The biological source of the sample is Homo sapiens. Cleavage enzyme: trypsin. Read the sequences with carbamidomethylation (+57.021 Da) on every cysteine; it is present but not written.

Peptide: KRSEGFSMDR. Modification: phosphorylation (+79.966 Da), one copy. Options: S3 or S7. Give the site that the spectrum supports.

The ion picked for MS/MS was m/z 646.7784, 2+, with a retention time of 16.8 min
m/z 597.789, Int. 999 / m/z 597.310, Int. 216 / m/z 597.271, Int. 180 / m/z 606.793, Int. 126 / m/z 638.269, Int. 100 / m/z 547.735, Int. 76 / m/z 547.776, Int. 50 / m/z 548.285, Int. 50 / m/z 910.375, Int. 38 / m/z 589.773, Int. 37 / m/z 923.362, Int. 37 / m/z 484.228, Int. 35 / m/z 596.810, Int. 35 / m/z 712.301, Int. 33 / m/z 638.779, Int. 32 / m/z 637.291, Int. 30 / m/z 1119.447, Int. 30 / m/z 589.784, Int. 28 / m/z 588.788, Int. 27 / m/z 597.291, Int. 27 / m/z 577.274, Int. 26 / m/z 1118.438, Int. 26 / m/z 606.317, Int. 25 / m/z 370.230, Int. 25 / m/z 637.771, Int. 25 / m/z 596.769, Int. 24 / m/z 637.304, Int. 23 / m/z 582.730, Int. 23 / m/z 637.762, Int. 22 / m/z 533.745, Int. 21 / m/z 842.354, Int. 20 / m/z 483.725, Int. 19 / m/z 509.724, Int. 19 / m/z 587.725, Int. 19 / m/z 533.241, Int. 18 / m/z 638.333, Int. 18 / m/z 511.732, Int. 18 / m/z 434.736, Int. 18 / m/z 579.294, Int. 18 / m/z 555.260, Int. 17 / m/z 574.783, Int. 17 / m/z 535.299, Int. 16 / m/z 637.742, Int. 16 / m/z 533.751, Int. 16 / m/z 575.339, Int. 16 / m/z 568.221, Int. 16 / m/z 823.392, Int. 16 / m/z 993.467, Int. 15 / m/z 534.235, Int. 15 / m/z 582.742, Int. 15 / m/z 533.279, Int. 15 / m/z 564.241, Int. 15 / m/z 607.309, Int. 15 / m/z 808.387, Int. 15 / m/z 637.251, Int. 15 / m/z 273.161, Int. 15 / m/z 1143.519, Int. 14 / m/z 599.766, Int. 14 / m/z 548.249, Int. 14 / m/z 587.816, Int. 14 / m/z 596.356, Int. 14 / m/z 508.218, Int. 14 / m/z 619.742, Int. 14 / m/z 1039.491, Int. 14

It is S3, and not S7, that fits y4 at 508.218 and y6 at 712.301. The modification lies on S3, hence KRS[Phospho]EGFSMDR.

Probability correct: 99%
Marked peaks:
| m/z | ion |
|---|---|
| 508.218 | y4 |
| 533.745 | y9-H3PO4++ |
| 582.730 | y9++ |
| 597.789 | parent-H3PO4++ |
| 637.771 | parent-H2O++ |
| 638.269 | b5 |
| 712.301 | y6 |
| 910.375 | y8-H3PO4 |
| 1118.438 | b9 |
| 1119.447 | b9 M+1 |